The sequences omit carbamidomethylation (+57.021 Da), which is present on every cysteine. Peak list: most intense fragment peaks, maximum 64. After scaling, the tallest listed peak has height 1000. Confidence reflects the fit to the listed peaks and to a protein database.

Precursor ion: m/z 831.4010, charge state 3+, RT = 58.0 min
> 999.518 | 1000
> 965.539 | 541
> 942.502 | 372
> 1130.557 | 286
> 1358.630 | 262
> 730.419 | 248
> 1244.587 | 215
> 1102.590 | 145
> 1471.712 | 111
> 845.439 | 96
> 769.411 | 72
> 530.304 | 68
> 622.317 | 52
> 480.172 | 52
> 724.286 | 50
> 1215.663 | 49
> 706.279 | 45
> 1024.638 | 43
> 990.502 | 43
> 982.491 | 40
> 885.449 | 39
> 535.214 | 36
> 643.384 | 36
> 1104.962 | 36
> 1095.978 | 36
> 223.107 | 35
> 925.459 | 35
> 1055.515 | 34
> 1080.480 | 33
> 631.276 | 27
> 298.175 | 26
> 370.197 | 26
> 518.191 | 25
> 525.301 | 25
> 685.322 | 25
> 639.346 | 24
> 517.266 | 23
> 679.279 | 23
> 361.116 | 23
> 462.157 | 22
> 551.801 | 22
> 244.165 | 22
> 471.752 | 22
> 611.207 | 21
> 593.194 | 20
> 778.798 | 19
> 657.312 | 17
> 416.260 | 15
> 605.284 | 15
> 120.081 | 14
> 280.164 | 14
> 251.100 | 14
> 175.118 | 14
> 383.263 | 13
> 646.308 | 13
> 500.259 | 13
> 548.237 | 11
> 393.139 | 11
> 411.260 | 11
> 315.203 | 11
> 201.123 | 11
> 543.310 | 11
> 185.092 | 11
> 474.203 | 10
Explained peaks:
175.12,y1
416.26,y3
530.30,y4
643.38,y5
730.42,y6
845.44,y7
942.50,y8
471.75,y8++
999.52,y9
500.26,y9++
1130.56,y10
1244.59,y11
1358.63,y12
1471.71,y13
251.10,b2
480.17,b4
611.21,b5
724.29,b6
925.46,y8-NH3
982.49,y9-NH3
1055.52,y19-H2O++
462.16,b4-H2O
593.19,b5-H2O
706.28,b6-H2O
223.11,a2
185.09,int(PS)
201.12,int(SI)
280.16,int(LPS-H2O)
298.18,int(LPS)
361.12,int(NDM)
393.14,int(YND)
411.26,int(LPSI)
525.30,int(PSILN)
639.35,int(PSILNN)
Possible sequences:
1. SYNDMLPSILNNMGPDSLNQLR (confident)
Share of listed intensity explained: 69% | Backbone bonds with an ion: 16 of 21 | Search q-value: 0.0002 | Protein: Nascent polypeptide-associated complex subunit beta (PPAR00522_LOCUS12989, A0A6U0WIK2) | Residues: 92-113

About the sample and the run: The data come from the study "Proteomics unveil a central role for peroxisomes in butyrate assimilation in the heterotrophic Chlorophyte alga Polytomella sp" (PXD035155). In terms of species, the sample is from Polytomella sp. SAG 198.80. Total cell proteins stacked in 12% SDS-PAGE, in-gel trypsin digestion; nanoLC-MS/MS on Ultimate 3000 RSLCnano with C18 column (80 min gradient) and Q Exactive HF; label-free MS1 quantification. Experimental condition: strain: SAG 198.80; material: cells; medium: HAP medium with acetate (1 gC/L); time: exponential growth phase. Proteins were subjected to digestion with trypsin. Spectra from Q Exactive HF.